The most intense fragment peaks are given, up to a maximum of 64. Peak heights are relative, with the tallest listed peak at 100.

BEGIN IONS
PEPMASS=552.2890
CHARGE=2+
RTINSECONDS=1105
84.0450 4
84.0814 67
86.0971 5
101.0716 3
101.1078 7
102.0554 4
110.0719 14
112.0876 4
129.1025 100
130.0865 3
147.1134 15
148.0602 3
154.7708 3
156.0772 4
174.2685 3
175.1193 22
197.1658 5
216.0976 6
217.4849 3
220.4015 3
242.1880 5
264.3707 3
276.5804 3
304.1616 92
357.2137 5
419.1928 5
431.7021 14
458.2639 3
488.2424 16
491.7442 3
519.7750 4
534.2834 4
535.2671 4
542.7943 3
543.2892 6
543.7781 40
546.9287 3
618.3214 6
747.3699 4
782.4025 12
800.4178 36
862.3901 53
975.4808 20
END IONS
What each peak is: 175.12 y1+ +R, 304.16 y2+ +E, 419.19 y3+ +D, 618.32 y5+ +AK, 747.37 y6+ +E, 862.39 y7+ +D, 431.70 y7++, 975.48 y8+ +I, 488.24 y8++, 242.19 b2+ +KI, 357.21 b3+ +D, 800.42 b7+, 782.40 b7-H2O+, 101.11 a1+, 543.29 precursor-H2O++, 543.78 precursor-NH3++, 84.05 immonium E-H2O, 84.08 immonium K-NH3, 86.10 immonium L/I, 102.06 immonium E, 112.09 immonium R-NH3
Ranking:
- KIDEAKDER (secure, 99%)
Modifications: none
Formula: C45H78N14O18
Calculated mass: 1102.5619 Da
Share of listed intensity explained: 69%
Bonds covered: 7 of 8
Precursor neutral mass: 1102.563 Da

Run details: This one is from Homo sapiens. Sample conditions: material: glioblastoma cell line cells. The method of fragmentation was HCD.